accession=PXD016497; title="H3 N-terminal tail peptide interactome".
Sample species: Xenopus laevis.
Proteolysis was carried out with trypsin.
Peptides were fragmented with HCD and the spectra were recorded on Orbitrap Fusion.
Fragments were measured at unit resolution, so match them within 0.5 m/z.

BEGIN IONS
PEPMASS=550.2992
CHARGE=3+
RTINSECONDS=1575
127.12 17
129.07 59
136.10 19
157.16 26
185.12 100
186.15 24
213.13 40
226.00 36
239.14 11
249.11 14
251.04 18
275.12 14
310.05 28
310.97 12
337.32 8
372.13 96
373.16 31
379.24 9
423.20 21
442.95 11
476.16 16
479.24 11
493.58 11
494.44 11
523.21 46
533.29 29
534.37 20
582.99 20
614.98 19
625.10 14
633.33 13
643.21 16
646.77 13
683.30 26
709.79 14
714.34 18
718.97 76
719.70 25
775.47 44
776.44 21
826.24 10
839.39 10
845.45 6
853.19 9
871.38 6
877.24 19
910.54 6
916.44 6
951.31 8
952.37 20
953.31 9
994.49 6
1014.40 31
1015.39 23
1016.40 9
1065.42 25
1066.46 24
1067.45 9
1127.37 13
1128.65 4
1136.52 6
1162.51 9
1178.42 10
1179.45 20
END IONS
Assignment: VLATHLHYDNIPQK
Certainty: near certain, 99%
Modifications: none; Elemental formula: C75H117N21O21; Calculated monoisotopic mass: 1647.8733 Da; Intensity explained: 47%; Bond coverage: 10 of 13; Observed mass: 1647.876 Da; Residues the ladder does not order: T4-H5, D9-N10, Q13-K14
Peak assignments:
129.07 y1-H2O
136.10 imm Y
185.12 a2
213.13 b2
275.12 y2
372.13 y3
373.16 y3 iso1
582.99 b10++
683.30 y11++
714.34 y6
718.97 y12++
775.47 y13++
877.24 y7
1014.40 y8
1015.39 y8 iso1
1127.37 y9
1136.52 a10